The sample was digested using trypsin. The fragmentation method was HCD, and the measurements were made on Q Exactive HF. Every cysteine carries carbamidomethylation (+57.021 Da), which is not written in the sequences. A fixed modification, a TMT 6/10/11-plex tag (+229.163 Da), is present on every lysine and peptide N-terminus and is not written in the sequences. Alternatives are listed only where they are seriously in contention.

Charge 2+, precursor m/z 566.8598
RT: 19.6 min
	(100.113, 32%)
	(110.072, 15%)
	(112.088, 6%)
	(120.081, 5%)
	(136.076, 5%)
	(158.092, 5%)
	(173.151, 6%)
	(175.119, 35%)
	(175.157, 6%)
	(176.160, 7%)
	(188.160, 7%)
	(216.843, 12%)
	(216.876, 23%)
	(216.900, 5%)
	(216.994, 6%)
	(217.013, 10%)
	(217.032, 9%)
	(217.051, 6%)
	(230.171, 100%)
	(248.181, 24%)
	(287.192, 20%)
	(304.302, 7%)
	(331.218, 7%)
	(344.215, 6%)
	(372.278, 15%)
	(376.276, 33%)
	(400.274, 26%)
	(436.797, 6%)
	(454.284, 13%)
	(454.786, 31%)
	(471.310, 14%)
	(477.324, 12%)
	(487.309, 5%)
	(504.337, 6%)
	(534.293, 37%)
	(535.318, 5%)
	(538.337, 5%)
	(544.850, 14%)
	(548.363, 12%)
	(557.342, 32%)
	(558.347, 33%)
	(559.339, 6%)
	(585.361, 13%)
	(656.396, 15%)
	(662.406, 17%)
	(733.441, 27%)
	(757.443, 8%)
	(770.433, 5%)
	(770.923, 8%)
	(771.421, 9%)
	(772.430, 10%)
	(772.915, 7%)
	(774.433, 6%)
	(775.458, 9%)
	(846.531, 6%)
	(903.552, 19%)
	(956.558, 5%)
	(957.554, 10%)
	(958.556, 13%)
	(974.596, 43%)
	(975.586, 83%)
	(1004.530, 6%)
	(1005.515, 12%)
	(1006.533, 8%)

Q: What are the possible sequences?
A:
- GIANATK, very high, 99%

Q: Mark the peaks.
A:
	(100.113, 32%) unassigned
	(110.072, 15%) unassigned
	(112.088, 6%) unassigned
	(120.081, 5%) unassigned
	(136.076, 5%) unassigned
	(158.092, 5%) unassigned
	(173.151, 6%) unassigned
	(175.119, 35%) unassigned
	(175.157, 6%) unassigned
	(176.160, 7%) unassigned
	(188.160, 7%) unassigned
	(216.843, 12%) unassigned
	(216.876, 23%) unassigned
	(216.900, 5%) unassigned
	(216.994, 6%) unassigned
	(217.013, 10%) unassigned
	(217.032, 9%) unassigned
	(217.051, 6%) unassigned
	(230.171, 100%) tag ion
	(248.181, 24%) unassigned
	(287.192, 20%) b1
	(304.302, 7%) unassigned
	(331.218, 7%) unassigned
	(344.215, 6%) unassigned
	(372.278, 15%) a2
	(376.276, 33%) y1
	(400.274, 26%) b2
	(436.797, 6%) unassigned
	(454.284, 13%) unassigned
	(454.786, 31%) unassigned
	(471.310, 14%) b3
	(477.324, 12%) y2
	(487.309, 5%) unassigned
	(504.337, 6%) unassigned
	(534.293, 37%) unassigned
	(535.318, 5%) unassigned
	(538.337, 5%) unassigned
	(544.850, 14%) unassigned
	(548.363, 12%) y3
	(557.342, 32%) unassigned
	(558.347, 33%) p-NH3++
	(559.339, 6%) unassigned
	(585.361, 13%) b4
	(656.396, 15%) b5
	(662.406, 17%) y4
	(733.441, 27%) y5
	(757.443, 8%) b6
	(770.433, 5%) unassigned
	(770.923, 8%) unassigned
	(771.421, 9%) unassigned
	(772.430, 10%) unassigned
	(772.915, 7%) unassigned
	(774.433, 6%) unassigned
	(775.458, 9%) unassigned
	(846.531, 6%) y6
	(903.552, 19%) unassigned
	(956.558, 5%) unassigned
	(957.554, 10%) unassigned
	(958.556, 13%) unassigned
	(974.596, 43%) unassigned
	(975.586, 83%) unassigned
	(1004.530, 6%) unassigned
	(1005.515, 12%) unassigned
	(1006.533, 8%) unassigned

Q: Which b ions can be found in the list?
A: b1, b2, b3, b4, b5 and b6.

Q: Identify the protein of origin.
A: NADH dehydrogenase [ubiquinone] 1 alpha subcomplex subunit 9, mitochondrial (Ndufa9, Q5BK63), residues 248 to 254.